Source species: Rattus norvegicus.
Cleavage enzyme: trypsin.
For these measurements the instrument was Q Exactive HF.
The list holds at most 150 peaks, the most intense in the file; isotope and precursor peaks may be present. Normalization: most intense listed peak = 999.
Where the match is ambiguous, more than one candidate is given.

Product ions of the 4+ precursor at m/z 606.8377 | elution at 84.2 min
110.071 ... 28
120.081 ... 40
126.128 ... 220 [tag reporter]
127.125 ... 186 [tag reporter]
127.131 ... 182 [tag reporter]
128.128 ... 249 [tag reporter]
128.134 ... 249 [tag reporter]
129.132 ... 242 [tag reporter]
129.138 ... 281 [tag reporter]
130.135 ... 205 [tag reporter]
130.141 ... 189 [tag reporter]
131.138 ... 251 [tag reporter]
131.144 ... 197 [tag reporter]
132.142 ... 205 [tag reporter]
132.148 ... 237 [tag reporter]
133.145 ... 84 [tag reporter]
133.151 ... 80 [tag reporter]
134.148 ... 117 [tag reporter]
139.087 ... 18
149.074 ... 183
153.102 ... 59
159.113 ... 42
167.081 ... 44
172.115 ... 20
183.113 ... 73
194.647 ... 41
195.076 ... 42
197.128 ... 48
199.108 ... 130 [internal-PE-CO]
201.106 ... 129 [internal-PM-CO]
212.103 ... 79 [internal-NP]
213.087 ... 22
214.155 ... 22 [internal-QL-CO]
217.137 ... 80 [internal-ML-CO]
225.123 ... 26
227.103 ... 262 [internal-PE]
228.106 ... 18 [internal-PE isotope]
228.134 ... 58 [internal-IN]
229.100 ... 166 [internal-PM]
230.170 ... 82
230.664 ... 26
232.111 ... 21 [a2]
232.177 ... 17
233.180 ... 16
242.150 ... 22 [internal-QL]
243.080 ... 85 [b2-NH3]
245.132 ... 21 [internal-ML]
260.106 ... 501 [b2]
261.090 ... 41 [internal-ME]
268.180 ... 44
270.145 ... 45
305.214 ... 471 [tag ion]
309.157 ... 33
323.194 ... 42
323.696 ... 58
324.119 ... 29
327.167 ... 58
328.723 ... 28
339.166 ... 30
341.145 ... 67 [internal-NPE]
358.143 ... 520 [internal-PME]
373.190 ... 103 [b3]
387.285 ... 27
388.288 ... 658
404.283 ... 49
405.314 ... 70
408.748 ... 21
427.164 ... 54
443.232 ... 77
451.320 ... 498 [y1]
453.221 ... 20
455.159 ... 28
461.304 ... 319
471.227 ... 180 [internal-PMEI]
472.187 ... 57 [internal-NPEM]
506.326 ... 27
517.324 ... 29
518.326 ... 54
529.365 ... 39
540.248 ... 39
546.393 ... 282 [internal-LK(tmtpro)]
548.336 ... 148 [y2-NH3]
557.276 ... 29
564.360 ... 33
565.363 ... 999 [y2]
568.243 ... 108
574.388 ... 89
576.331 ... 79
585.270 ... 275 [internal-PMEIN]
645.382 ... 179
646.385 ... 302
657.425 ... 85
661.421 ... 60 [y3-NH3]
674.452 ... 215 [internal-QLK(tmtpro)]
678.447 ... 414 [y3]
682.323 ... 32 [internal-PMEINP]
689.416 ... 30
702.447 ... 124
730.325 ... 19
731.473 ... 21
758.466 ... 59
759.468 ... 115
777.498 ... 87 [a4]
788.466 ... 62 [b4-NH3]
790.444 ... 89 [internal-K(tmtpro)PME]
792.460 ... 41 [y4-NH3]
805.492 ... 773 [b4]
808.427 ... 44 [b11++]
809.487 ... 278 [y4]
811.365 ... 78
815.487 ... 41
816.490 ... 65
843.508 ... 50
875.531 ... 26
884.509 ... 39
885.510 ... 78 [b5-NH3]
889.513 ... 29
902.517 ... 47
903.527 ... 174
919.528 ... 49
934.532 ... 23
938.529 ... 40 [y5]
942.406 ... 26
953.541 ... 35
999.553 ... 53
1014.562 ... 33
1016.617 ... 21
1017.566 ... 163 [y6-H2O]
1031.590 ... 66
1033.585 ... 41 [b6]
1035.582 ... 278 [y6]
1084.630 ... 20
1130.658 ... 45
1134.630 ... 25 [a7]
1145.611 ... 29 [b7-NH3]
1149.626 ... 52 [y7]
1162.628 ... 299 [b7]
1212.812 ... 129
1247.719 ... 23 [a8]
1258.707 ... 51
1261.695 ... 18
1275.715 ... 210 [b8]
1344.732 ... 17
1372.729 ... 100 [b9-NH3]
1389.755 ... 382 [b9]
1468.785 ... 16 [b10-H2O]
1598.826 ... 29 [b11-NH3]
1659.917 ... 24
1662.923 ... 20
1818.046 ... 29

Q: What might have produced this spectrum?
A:
1. MQLK(tmtpro)PMEINPEMLNK(tmtpro): confident, 99%

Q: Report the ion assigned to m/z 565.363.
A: The annotation at m/z 565.363 is y2, which stands for the last 2 residues (NK), charge 1+.

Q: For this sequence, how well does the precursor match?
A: From the calculated m/z, 606.8382, an error of -0.8 ppm follows.

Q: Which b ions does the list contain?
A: b2, b3, b4, b6, b7, b8, b9 and b11.

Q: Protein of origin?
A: Ubiquitin carboxyl-terminal hydrolase isozyme L1 (Uchl1, Q00981), residues 1 to 15.